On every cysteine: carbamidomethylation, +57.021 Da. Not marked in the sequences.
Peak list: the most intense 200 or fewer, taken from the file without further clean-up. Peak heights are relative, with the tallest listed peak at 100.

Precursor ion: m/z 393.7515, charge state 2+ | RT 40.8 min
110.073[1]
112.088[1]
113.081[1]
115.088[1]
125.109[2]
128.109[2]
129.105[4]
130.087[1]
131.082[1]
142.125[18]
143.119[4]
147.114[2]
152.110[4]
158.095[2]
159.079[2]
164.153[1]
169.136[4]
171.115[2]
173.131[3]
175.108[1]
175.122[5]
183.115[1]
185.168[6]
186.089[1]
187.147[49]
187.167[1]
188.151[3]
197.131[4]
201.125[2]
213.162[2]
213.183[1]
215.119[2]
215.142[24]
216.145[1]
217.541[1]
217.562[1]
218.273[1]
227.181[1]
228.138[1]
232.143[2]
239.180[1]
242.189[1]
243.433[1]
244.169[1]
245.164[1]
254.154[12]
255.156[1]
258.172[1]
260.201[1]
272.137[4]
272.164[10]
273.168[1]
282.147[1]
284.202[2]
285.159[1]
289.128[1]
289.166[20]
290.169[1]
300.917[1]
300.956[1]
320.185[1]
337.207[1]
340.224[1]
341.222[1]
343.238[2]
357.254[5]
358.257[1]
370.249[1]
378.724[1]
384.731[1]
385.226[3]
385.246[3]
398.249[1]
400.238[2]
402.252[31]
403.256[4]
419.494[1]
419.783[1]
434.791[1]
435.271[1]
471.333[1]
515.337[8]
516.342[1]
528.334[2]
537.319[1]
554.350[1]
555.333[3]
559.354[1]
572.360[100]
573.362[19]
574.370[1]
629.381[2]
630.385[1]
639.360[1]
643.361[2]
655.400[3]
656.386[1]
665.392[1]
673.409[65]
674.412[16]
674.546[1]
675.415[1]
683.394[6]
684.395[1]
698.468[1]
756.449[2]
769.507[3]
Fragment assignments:
- 175.122: y1 +R
- 232.143: y2 +G
- 289.166: y3 +G
- 402.252: y4 +L
- 515.337: y5 +L
- 258.172: y5^2+
- 572.360: y6 +G
- 673.409: y7 +T
- 337.207: y7^2+
- 215.142: b2 +IT
- 272.164: b3 +G
- 385.246: b4 +L
- 158.095: y1-17
- 215.119: y2-17
- 272.137: y3-17
- 385.226: y4-17
- 555.333: y6-17
- 655.400: y7-18
- 656.386: y7-17
- 197.131: b2-18
- 254.154: b3-18
- 187.147: a2
- 244.169: a3
- 357.254: a4
- 131.082: int. TG-28
- 143.119: int. GL-28
- 159.079: int. TG
- 171.115: int. GL
- 228.138: int. LGG
- 284.202: int. GLL
- 341.222: int. GLLG
- 112.088: immonium R-17
- 188.151: a2 isotope
- 216.145: b2 isotope
- 255.156: b3-18 isotope
- 273.168: b3 isotope
- 290.169: y3 isotope
- 358.257: a4 isotope
- 403.256: y4 isotope
- 516.342: y5 isotope
- 573.362: y6 isotope
- 574.370: y6 2nd isotope
- 674.412: y7 isotope
- 675.415: y7 2nd isotope
Candidate: ITGLLGGR (almost certain)
Modified residues: none; Elemental formula: C34H63N11O10; Calculated monoisotopic mass: 785.4759 Da; Precursor error: +15.9 ppm; Share of listed intensity explained: 80%; Bonds covered: 7 of 7; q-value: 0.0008; Source protein: ATP-dependent zinc metalloprotease FtsH (ftsH, A0A1D2KGM4)

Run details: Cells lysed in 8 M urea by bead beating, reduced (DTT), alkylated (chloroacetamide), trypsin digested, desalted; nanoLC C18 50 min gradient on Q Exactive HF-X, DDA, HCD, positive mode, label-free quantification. Conditions of this sample: material: bacterial cells; medium: meat simulation medium; time: exponential growth phase. The enzyme used for digestion was trypsin. Instrument: Q Exactive HF-X (fragmentation by HCD).